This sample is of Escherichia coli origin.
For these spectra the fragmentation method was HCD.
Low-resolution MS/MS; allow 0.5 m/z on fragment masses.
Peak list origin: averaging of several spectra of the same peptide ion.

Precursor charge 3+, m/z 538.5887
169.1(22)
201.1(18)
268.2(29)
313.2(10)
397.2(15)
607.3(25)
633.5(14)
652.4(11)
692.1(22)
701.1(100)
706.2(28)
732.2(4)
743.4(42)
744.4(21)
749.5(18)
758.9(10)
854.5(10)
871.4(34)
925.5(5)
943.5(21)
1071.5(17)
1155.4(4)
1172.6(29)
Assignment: VNVETEAQQHESSR - near certain, 99%
Elemental formula: C64H104N22O27; Theoretical neutral mass: 1612.7441 Da; Bonds covered: 5 of 13; Order not shown by the fragments: V1-N2, E6-E11, S12-R14
Identified fragments: 701.1 y12^2 | 743.4 y6 or b7 | 871.4 y7 or b8 | 1172.6 y10 | 692.1 y12-H2O^2 | 1071.5 y9 | 633.5 b11^2 | 313.2 b3 | 854.5 b8-NH3 or y7-NH3 | 925.5 y8-NH3 | 1155.4 y10-NH3